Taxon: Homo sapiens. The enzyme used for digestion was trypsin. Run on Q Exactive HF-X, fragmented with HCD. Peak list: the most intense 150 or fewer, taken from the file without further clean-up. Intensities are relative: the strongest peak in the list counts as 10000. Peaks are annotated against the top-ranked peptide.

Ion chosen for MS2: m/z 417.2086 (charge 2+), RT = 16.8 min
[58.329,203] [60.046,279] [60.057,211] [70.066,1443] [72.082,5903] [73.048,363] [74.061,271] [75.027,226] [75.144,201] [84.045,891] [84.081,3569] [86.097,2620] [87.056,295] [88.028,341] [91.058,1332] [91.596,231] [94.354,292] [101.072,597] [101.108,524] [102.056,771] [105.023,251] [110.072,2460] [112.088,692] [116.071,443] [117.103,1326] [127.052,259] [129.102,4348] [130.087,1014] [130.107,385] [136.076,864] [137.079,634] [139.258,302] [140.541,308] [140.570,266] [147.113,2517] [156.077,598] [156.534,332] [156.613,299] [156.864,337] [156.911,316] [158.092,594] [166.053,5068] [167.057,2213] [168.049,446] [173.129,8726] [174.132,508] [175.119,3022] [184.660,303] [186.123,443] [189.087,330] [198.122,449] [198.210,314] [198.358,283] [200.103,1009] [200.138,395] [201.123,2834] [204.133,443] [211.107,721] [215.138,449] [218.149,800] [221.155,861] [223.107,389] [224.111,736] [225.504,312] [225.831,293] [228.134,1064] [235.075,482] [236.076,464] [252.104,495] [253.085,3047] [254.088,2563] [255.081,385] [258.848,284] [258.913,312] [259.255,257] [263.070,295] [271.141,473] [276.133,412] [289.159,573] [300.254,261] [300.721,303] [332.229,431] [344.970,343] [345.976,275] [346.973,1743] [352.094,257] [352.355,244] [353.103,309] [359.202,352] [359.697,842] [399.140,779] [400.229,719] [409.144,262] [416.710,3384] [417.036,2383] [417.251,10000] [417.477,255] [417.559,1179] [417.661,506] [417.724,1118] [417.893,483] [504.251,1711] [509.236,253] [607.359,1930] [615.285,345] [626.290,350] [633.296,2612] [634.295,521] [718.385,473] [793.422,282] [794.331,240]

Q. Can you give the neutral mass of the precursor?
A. 832.403 Da, from (m/z − 1.00728) × 2.

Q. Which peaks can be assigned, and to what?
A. {"173.129": "a2", "175.119": "y1", "201.123": "b2", "86.097": "imm(L/I)", "633.296": "y6", "504.251": "y5", "84.045": "imm(E-H2O)", "102.056": "imm(E)", "112.088": "imm(R-NH3)", "101.072": "imm(Q)", "158.092": "y1-NH3", "289.159": "y3", "634.295": "y6 13C", "174.132": "a2 13C", "615.285": "y6-H2O", "60.046": "a1"}

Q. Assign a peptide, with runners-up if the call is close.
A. SLESQGGR [high, 90%]

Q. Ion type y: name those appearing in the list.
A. y1, y3, y5 and y6.

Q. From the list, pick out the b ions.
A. b2.

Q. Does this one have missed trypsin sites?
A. Missed sites: 0.

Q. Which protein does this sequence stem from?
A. CWF19-like protein 2 (CWF19L2, Q2TBE0), residues 566 to 573.